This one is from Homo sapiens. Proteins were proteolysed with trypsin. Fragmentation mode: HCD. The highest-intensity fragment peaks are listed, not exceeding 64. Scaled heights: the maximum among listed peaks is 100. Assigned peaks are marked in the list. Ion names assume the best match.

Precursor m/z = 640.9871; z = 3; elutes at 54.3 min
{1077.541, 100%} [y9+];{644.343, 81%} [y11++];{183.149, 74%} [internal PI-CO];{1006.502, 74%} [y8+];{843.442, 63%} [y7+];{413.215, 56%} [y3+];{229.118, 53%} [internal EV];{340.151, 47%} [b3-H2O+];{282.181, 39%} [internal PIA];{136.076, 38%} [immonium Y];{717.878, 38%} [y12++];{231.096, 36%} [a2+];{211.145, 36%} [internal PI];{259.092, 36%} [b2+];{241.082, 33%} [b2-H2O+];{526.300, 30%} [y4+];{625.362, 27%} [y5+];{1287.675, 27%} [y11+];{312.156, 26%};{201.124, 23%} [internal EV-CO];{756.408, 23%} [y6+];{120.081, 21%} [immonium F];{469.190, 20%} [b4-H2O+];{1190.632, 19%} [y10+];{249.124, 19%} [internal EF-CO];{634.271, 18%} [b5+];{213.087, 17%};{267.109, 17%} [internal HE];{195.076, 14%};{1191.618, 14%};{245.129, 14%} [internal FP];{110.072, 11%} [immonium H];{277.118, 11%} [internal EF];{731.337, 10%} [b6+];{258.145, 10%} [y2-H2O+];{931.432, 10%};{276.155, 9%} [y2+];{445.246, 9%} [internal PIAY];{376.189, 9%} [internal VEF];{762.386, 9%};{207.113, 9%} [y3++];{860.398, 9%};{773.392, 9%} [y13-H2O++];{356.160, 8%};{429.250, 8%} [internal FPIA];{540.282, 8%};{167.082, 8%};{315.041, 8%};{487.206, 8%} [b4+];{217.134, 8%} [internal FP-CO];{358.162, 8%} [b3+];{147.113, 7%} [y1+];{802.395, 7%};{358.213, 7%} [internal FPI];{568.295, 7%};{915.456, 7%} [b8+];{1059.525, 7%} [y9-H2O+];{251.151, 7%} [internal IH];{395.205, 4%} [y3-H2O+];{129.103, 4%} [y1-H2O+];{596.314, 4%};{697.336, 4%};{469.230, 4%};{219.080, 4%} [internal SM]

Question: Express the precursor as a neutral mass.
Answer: It is 1919.939 Da, since (m/z − 1.00728) × 3 gives that value.

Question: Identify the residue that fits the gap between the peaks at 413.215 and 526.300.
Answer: The step is 113.085; leucine or isoleucine (L/I) has residue mass 113.084 and matches it.

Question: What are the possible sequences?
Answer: EEVEFPIAYSMVIHEK (secure, 99%)

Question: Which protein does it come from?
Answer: Beta-1,3-galactosyl-O-glycosyl-glycoprotein beta-1,6-N-acetylglucosaminyltransferase 3 (GCNT3, O95395), residues 127 to 142.

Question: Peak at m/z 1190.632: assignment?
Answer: Peak m/z 1190.632 -> y10+: the last 10 residues (IAYSMVIHEK), charge 1+.